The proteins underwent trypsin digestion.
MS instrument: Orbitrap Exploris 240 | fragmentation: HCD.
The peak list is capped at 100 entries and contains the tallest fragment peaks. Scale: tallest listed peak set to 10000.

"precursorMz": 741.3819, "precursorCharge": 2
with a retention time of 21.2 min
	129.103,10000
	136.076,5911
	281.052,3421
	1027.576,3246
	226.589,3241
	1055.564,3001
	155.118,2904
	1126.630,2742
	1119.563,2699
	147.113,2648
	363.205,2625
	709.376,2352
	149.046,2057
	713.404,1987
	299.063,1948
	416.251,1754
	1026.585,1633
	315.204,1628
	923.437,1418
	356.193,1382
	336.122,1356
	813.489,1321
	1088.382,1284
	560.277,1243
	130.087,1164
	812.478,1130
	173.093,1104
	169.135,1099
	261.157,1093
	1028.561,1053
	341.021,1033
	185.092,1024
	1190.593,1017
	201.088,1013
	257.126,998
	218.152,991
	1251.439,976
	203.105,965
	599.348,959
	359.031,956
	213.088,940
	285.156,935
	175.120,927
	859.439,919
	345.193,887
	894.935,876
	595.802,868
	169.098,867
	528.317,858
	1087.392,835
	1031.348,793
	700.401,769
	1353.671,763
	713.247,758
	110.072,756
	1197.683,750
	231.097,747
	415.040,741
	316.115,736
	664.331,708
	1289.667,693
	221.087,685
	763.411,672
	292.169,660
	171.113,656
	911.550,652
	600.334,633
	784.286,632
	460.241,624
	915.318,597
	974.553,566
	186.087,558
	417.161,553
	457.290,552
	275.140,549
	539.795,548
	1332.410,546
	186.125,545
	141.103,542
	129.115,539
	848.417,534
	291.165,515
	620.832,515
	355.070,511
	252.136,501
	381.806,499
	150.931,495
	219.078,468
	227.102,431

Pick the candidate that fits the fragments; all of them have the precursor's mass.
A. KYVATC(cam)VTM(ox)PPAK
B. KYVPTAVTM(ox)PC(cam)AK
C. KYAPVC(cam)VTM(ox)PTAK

Best fit: C
b and y ions matched in the spectrum: 7 for A, 6 for B and 14 for C.

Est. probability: 99%
Assigned peaks: 129.10 y1-18, 130.09 y1-17, 136.08 Y immonium, 147.11 y1, 218.15 y2, 275.14 b2-17, 292.17 b2, 345.19 b3-18, 363.21 b3, 416.25 y4, 460.24 b8(2+), 560.28 y10(2+), 595.80 y11(2+), 600.33 y6-64, 664.33 y6, 763.41 y7, 859.44 y8-64, 923.44 y8, 1055.56 y10-64, 1119.56 y10, 1190.59 y11, 1289.67 y12-64, 1353.67 y12
Probably co-isolated: VGQAVDVVGQAGRPK/2 at m/z 740.92, with 285.16 b3, 356.19 b4, 457.29 y4, 713.40 y7, 812.48 y8, 911.55 y9